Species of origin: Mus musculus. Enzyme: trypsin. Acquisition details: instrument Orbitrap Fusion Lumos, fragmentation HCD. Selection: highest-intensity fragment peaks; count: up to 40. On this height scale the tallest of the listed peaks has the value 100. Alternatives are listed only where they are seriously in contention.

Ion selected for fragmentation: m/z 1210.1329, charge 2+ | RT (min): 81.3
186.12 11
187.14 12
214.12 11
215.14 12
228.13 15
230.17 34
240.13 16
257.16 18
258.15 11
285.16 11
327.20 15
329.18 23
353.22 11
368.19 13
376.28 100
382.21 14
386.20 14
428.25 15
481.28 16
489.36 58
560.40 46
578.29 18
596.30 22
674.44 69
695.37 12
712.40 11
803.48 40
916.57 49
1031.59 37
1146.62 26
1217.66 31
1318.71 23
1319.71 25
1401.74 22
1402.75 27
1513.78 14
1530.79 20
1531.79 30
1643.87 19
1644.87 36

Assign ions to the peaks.
186.12 = internal NV-28; 187.14 = internal TL-28; 214.12 = internal NV; 215.14 = internal TL; 228.13 = internal LN; 230.17 = tag ion; 240.13 = internal GVT-18; 257.16 = a_4; 258.15 = internal GVT; 285.16 = b_4; 327.20 = internal LNV; 329.18 = internal TLN; 368.19 = b_5-18; 376.28 = y_1; 386.20 = b_5; 428.25 = internal VTLN; 481.28 = b_6-18; 489.36 = y_2; 560.40 = y_3; 596.30 = b_7-17; 674.44 = y_4; 695.37 = b_8-17; 712.40 = b_8; 803.48 = y_5; 916.57 = y_6; 1031.59 = y_7; 1146.62 = y_8; 1217.66 = y_9; 1318.71 = y_10; 1319.71 = y_10 M+1; 1401.74 = y_11-64; 1402.75 = y_11-64 M+1; 1530.79 = y_12-64; 1531.79 = y_12-64 M+1; 1643.87 = y_13-64; 1644.87 = y_13-64 M+1

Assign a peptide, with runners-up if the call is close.
GAGVTLNVLEM(+15.99)TADDLENALK(+229.16) (firm)

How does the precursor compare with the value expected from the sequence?
Calculation gives m/z 1210.1330, hence an error of -0.1 ppm.